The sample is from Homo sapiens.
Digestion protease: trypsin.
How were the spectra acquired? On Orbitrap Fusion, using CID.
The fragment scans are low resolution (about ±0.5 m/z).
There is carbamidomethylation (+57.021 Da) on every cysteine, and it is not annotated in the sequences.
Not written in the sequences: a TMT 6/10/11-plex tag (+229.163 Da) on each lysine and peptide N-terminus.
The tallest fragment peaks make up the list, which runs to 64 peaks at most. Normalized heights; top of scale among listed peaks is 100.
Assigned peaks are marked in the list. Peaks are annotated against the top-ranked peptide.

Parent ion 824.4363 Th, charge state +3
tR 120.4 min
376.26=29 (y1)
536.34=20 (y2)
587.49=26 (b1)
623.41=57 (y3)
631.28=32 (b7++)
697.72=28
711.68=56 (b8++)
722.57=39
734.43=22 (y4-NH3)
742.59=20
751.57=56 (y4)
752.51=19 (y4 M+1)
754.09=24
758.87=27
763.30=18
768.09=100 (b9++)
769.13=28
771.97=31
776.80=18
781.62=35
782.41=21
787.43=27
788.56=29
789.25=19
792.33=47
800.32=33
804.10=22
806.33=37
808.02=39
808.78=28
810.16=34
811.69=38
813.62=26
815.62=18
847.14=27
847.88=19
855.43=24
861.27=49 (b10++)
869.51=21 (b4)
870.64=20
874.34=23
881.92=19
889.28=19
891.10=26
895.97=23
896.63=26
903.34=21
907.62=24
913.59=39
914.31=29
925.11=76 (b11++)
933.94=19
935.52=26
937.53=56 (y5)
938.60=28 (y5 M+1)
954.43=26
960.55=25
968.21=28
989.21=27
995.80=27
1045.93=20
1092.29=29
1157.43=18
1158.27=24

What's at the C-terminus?
Lysine, i.e. K.

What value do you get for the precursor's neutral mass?
2470.287 Da, i.e. (m/z − 1.00728) × 3.

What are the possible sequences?
KPGQNFMCLWQSCK (0.99)